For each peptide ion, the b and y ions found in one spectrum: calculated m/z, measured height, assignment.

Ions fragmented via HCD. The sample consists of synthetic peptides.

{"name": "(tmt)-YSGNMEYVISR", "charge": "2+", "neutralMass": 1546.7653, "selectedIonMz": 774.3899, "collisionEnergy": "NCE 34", "moz": [175.119, 262.151, 375.235, 393.234, 474.303, 480.266, 537.287, 637.367, 651.330, 782.370, 911.413, 1011.493, 1068.514, 1074.476, 1155.546, 1173.545, 1286.629, 1373.661], "rel": [71.0, 18.0, 14.0, 55.0, 8.0, 24.0, 8.0, 48.0, 34.0, 21.0, 100.0, 8.0, 21.0, 64.0, 68.0, 45.0, 12.0, 29.0], "annotation": ["y1+", "y2+", "y3+", "b1+", "y4+", "b2+", "b3+", "y5+", "b4+", "b5+", "b6+", "y8+", "y9+", "b7+", "y10+", "b8+", "b9+", "b10+"]}

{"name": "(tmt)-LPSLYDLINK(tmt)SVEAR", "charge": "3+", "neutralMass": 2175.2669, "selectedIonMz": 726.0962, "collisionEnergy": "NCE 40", "moz": [175.119, 246.156, 343.254, 375.199, 440.307, 459.782, 474.267, 516.804, 527.339, 561.299, 573.346, 629.888, 640.423, 687.401, 768.933, 803.486, 808.495, 825.475, 852.011, 868.991, 901.545, 917.517, 918.513, 966.066, 1001.585, 1031.597, 1032.600, 1144.682, 1145.684, 1258.768, 1373.795, 1536.858, 1649.942, 1736.974, 1834.027], "rel": [41.0, 78.0, 100.0, 6.0, 3.0, 4.0, 6.0, 7.0, 22.0, 14.0, 7.0, 51.0, 31.0, 7.0, 8.0, 6.0, 4.0, 8.0, 5.0, 12.0, 7.0, 71.0, 69.0, 5.0, 4.0, 11.0, 24.0, 4.0, 12.0, 13.0, 10.0, 8.0, 2.0, 3.0, 1.0], "annotation": ["y1+", "y2+", "b1+", "y3+", "b2+", "y6++", "y4+", "y7++", "b3+", "y5+", "y8++", "y9++", "b4+", "y10++", "y11++", "b5+", "b10++", "y12++", "b11++", "y13++", "b12++", "y14++", "b6+", "b13++", "b14++", "b7+", "y7+", "b8+", "y8+", "y9+", "y10+", "y11+", "y12+", "y13+", "y14+"]}

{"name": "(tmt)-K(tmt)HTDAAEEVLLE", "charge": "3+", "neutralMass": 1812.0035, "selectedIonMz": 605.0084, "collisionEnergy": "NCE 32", "moz": [148.060, 261.145, 470.784, 506.303, 541.822, 606.343, 670.864, 720.398, 776.940], "rel": [9.0, 13.0, 9.0, 4.0, 8.0, 18.0, 100.0, 59.0, 9.0], "annotation": ["y1+", "y2+", "b4++", "b5++", "b6++", "b7++", "b8++", "b9++", "b10++"]}

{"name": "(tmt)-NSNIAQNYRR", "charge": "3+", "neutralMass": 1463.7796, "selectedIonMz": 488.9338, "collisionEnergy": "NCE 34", "moz": [166.114, 175.119, 247.645, 304.667, 331.220, 344.213, 368.696, 404.215, 431.245, 460.757, 494.283, 517.778, 545.288, 561.294, 608.326, 645.841, 658.372, 729.409, 736.385, 807.422, 857.468, 971.511], "rel": [3.0, 94.0, 2.0, 2.0, 6.0, 11.0, 4.0, 6.0, 20.0, 3.0, 3.0, 3.0, 100.0, 8.0, 5.0, 17.0, 32.0, 18.0, 6.0, 8.0, 4.0, 3.0], "annotation": ["y2++", "y1+", "y3++", "y4++", "y2+", "b1+", "y5++", "y6++", "b2+", "y7++", "y3+", "y8++", "b3+", "y9++", "y4+", "b9++", "b4+", "b5+", "y5+", "y6+", "b6+", "b7+"]}

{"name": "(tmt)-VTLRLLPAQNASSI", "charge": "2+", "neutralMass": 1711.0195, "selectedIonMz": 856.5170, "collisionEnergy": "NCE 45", "moz": [132.102, 219.134, 306.166, 329.239, 430.286, 511.850, 543.370, 547.368, 611.398, 668.419, 699.471, 703.938, 747.454, 787.394, 812.556, 925.640, 1022.692, 1093.729, 1221.788, 1335.831], "rel": [40.7, 59.3, 3.7, 100.0, 83.3, 25.9, 46.3, 29.6, 79.6, 68.5, 46.3, 9.3, 3.7, 5.6, 13.0, 13.0, 1.9, 13.0, 11.1, 3.7], "annotation": ["y1+", "y2+", "y3+", "b1+", "b2+", "b7++", "b3+", "b8++", "b9++", "b10++", "b4+", "b11++", "b12++", "y8+", "b5+", "b6+", "b7+", "b8+", "b9+", "b10+"]}

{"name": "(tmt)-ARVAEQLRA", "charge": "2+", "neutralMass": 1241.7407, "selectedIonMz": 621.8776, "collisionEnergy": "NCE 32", "moz": [246.156, 301.207, 359.240, 378.732, 442.761, 457.308, 471.778, 487.299, 499.303, 577.354, 627.414, 687.378, 756.457, 786.447, 884.515, 997.599], "rel": [5.0, 2.0, 4.0, 4.0, 6.0, 12.0, 4.0, 40.0, 8.0, 100.0, 3.0, 6.0, 34.0, 13.0, 7.0, 3.0], "annotation": ["y2+", "b1+", "y3+", "b5++", "b6++", "b2+", "y8++", "y4+", "b7++", "b8++", "b4+", "y6+", "b5+", "y7+", "b6+", "b7+"]}

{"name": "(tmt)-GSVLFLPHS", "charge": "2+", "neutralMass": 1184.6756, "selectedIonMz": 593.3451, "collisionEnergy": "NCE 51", "moz": [243.109, 287.192, 340.162, 374.224, 473.292, 586.376, 733.445], "rel": [17.0, 7.0, 2.0, 48.0, 100.0, 82.0, 15.0], "annotation": ["y2+", "b1+", "y3+", "b2+", "b3+", "b4+", "b5+"]}